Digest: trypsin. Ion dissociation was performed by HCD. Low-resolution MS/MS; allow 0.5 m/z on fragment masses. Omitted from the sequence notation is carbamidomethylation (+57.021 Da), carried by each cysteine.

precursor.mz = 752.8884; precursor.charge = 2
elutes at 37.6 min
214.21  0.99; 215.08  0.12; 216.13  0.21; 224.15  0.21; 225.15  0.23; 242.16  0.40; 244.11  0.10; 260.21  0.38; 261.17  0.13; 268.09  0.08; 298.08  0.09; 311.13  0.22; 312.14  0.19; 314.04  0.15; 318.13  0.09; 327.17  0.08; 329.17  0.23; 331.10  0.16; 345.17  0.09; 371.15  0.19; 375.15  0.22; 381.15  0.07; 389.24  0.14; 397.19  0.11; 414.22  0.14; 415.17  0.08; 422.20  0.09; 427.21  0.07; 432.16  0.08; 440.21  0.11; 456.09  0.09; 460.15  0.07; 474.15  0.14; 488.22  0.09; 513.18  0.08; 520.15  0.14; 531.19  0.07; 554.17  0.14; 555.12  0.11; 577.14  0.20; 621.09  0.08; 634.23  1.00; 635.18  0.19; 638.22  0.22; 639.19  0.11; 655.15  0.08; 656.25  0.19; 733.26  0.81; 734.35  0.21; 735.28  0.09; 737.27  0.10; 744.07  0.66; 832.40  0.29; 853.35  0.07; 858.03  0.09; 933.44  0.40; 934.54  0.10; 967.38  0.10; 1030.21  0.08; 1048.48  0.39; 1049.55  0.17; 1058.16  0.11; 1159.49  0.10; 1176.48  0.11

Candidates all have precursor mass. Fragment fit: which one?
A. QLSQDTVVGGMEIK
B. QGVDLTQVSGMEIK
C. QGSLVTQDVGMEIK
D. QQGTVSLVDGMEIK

Pick A, QLSQDTVVGGMEIK. The b and y ions that match come to 12 for A, 5 for B, 5 for C and 6 for D.

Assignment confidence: confident
Explained peaks: 260.21 y2; 389.24 y3; 520.15 y4; 577.14 y5; 634.23 y6; 733.26 y7; 832.40 y8; 933.44 y9; 1048.48 y10; 1176.48 y11; 329.17 b3; 371.15 y3-H2O; 1159.49 y11-NH3; 224.15 b2-H2O; 225.15 b2-NH3; 311.13 b3-H2O; 440.21 b4-NH3; 554.17 b5-H2O; 655.15 b6-H2O; 656.25 b6-NH3; 853.35 b8-H2O; 967.38 b10-H2O; 214.21 a2; 242.16 b2 or y2-H2O; 744.07 precursor-H2O^2; 635.18 y6+i; 734.35 y7+i; 934.54 y9+i; 1049.55 y10+i